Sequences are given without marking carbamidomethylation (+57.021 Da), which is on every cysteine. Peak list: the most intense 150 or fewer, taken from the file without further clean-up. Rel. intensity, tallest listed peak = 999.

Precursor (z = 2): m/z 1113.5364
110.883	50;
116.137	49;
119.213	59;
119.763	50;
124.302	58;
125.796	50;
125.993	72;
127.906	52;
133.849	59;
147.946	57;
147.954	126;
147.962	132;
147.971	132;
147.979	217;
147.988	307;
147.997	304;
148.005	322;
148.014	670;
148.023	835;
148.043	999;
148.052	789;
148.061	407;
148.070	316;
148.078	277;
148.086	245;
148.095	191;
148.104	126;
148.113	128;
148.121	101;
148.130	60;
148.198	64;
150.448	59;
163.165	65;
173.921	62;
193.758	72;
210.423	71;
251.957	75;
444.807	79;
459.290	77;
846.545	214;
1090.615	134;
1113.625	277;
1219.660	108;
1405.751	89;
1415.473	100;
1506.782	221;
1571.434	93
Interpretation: SPNEEYTWEEDPLAGIIPR[Label:13C(6)15N(4)]
Probability correct: 75%
Runners-up: nothing close
Measured neutral mass: 2225.058 Da
Marked peaks:
846.545: y8+
1090.615: y10+
1219.660: y11+
1405.751: y12+
1506.782: y13+

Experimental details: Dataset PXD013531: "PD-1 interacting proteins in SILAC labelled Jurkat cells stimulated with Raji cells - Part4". Sample: Homo sapiens. Experimental condition: strain: Jurkat T cells with heavy-labelled Raji B cells; material: PD-1-OST affinity-purified complexes from cell lysate; extract: Strep-Tactin affinity purification. Digestion: trypsin. Data were collected on Orbitrap Fusion Lumos. The software merged each recognised isotope cluster into one peak at charge 1.